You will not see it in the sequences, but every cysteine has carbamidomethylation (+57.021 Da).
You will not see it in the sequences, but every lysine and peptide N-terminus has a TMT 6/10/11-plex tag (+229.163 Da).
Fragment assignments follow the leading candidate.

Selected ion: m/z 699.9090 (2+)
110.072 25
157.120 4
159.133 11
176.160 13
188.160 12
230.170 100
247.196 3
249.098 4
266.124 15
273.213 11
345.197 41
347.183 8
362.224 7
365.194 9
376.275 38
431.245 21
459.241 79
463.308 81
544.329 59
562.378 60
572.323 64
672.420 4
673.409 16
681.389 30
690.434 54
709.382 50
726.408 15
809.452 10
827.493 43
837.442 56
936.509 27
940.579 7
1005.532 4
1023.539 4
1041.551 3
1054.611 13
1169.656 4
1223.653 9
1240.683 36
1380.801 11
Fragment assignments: 376.275 = y1 +K | 463.308 = y2 +S | 562.378 = y3 +V | 690.434 = y4 +Q | 827.493 = y5 +H | 940.579 = y6 +L | 1054.611 = y7 +N | 345.197 = b1 +D | 459.241 = b2 +N | 572.323 = b3 +L | 709.382 = b4 +H | 837.442 = b5 +Q | 936.509 = b6 +V | 1023.539 = b7 +S | 672.420 = y4-H2O | 673.409 = y4-NH3 | 1005.532 = b7-H2O | 431.245 = a2 | 544.329 = a3 | 681.389 = a4 | 266.124 = HQ internal | 365.194 = NLH internal | 110.072 = H immonium | 230.170 = cleaved tag
Peptide candidates:
1. DNLHQVSK - confident
Modified residues: only the fixed ones
Chemical formula: C55[13C]8H105N15[15N]2O18
Matched intensity: 85%
Bonds covered: 7 of 7
Protein: mRNA turnover protein 4 homolog (MRTO4, Q9UKD2)

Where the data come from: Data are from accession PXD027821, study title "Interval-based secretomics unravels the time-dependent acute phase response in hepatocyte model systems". The biological source of the sample is Homo sapiens. Conditions of this sample: material: secretome (cell culture supernatant). The protease here was trypsin. The data come from Q Exactive.